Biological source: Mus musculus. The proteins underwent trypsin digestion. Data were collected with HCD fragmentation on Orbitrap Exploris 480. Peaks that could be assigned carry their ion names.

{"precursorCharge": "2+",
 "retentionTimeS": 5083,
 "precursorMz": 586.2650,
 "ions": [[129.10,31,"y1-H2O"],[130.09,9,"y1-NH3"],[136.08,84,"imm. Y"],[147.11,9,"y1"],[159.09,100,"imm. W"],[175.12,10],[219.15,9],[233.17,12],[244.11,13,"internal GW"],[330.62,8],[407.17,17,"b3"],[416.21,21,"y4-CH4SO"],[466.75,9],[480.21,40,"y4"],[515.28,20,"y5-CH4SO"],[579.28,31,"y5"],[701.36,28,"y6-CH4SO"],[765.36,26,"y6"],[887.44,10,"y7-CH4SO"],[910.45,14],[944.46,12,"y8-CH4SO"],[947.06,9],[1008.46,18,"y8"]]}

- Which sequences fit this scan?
    YGWWVGEM[Oxidation]K: 99%